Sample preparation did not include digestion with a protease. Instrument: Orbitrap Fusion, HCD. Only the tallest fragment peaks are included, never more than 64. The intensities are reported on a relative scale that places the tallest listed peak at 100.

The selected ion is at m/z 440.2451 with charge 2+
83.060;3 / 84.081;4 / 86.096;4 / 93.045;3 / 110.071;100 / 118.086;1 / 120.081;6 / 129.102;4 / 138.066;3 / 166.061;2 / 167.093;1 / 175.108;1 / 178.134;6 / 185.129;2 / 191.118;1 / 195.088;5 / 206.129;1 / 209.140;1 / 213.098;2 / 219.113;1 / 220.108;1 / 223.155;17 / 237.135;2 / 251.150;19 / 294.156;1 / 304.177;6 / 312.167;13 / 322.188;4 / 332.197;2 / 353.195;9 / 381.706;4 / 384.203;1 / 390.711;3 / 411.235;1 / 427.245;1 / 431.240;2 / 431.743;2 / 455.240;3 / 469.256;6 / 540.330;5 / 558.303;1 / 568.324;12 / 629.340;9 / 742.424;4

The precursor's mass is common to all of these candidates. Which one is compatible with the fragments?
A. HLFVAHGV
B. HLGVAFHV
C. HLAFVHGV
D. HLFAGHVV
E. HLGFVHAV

It is C, HLAFVHGV. Looking at matched b and y ions, we get 9 for A, 5 for B, 13 for C, 7 for D and 6 for E.

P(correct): 99%
Peak assignments:
  86.096 immonium L/I
  110.071 immonium H
  118.086 y1+
  120.081 immonium F
  167.093 internal-HG-CO
  175.108 y2+
  185.129 internal-LA
  191.118 internal-AF-CO
  195.088 internal-HG
  209.140 internal-VH-CO
  219.113 internal-AF
  223.155 a2+
  237.135 internal-VH
  251.150 b2+
  294.156 y3-H2O+
  304.177 b3-H2O+
  312.167 y3+
  322.188 b3+
  332.197 internal-LAF
  353.195 b6++
  381.706 b7++
  384.203 internal-FVH
  411.235 y4+
  431.240 precursor-H2O++
  455.240 internal-AFVH
  469.256 b4+
  540.330 a5+
  558.303 y5+
  568.324 b5+
  629.340 y6+
  742.424 y7+